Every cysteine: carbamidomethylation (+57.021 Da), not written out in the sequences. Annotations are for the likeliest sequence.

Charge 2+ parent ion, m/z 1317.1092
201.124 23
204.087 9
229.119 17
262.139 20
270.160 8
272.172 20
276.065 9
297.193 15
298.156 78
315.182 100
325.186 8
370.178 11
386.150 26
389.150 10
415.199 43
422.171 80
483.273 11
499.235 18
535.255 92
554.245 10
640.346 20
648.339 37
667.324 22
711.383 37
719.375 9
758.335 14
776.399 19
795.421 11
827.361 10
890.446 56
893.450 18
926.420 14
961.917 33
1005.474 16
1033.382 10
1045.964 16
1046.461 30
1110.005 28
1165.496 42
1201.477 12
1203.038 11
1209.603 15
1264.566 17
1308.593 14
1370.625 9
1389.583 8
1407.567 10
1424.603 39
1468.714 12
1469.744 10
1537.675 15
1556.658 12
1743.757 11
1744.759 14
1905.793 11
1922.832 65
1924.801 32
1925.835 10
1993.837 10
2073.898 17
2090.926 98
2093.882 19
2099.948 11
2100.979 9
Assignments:
- 262.139: y2 +DK
- 422.171: y3 +C
- 535.255: y4 +L
- 648.339: y5 +I
- 719.375: y6 +A
- 776.399: y7 +G
- 890.446: y8 +N
- 1005.474: y9 +D
- 1165.496: y10 +C
- 1264.566: y11 +V
- 1424.603: y12 +C
- 1537.675: y13 +I
- 1922.832: y16 +PCQ
- 961.917: y16(2+)
- 1993.837: y17 +A
- 2090.926: y18 +P
- 1045.964: y18(2+)
- 1110.005: y19(2+) +K
- 1203.038: y20(2+) +W
- 229.119: b2 +DI
- 415.199: b3 +W
- 640.346: b5 +KP
- 711.383: b6 +A
- 1209.603: b10
- 1468.714: b12 +CV
- 1743.757: b14 +CD
- 1407.567: y12-NH3
- 1905.793: y16-NH3
- 2073.898: y18-NH3
- 201.124: a2
- 1308.593: parent-NH3(2+)
- 276.065: internal CD
- 297.193: internal KPA
- 315.182: internal WK
- 386.150: internal PCQ
- 389.150: internal LCD
- 483.273: internal WKPA
- 499.235: internal PCQI
- 667.324: internal PAPCQI
- 758.335: internal PCQICV
- 1046.461: y18(2+)+i
- 1744.759: b14+i
Interpretation: DIWKPAPCQICVCDNGAILCDK
Confidence: almost certain
PTMs: only the fixed ones
Chemical formula: C111H177N31O35S4
Calculated mass: 2632.1906 Da
Precursor mass error: +5.0 ppm
Explained intensity: 78%
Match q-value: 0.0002
Residues the ladder does not order: D1-I2, P7-Q9, D21-K22

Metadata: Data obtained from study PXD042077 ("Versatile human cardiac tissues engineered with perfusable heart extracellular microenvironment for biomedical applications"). Organism: Sus scrofa domesticus. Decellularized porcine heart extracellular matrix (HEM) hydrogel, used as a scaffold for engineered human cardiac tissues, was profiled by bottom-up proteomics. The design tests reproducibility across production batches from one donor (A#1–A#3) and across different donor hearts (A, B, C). Recorded for this sample: material: decellularized heart extracellular matrix hydrogel. Proteolysis was carried out with trypsin. The peptide ions were fragmented by HCD; the mass spectrometer was Q Exactive HF.